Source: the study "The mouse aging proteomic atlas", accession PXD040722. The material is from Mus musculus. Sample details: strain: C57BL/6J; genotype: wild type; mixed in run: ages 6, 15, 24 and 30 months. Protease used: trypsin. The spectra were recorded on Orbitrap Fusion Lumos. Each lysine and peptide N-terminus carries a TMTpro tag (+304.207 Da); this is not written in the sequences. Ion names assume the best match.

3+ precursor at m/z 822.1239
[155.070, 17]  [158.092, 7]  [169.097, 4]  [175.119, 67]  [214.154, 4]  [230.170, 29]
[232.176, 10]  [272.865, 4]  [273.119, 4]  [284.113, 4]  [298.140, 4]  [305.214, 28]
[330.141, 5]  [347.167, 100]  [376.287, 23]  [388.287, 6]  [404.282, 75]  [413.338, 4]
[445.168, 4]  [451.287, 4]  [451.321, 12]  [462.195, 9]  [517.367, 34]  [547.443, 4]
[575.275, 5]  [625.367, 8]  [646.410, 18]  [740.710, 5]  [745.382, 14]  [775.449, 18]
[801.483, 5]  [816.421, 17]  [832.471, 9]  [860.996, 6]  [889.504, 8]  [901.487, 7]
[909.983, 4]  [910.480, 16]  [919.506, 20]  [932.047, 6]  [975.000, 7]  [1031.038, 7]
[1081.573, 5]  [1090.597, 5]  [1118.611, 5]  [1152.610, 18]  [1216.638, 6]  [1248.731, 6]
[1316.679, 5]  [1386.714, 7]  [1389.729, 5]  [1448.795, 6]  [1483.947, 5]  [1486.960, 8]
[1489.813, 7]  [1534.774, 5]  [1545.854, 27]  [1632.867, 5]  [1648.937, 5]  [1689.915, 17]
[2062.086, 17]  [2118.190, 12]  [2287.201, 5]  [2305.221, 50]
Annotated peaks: y3 347.167, b1 404.282, y1 175.119, b2 517.367, whole tag 305.214, y12 1545.854, a1 376.287, b6 919.506, b3 646.410, b4 775.449, y8 816.421, y14 1689.915, y7 745.382, b15 2118.190, y4 462.195, b5 832.471, b6-H2O 901.487, y17++ 1031.038, y1-NH3 158.092, y11 1448.795, y9 1248.731, b9 1216.638, int(PAEKA) 801.483, y5 575.275, y3-NH3 330.141, b10 1648.937, y2-NH3 273.119, int(PAE) 298.140, y15++ 909.983, y4-NH3 445.168, int(PA) 169.097
What it could be:
* VIEEGSPAEKAGLLDGDR (confident, 99%)
Modified residues: only the fixed ones | Elemental formula: C94[13C]14H180N24[15N]4O36 | Calculated monoisotopic mass: 2463.3466 Da | Intensity explained: 65% | Backbone bonds with an ion: 14 of 17 | Organism: Mus musculus | Precursor neutral mass: 2463.350 Da | Order not shown by the fragments: A8-E9, G12-L13, G16-D17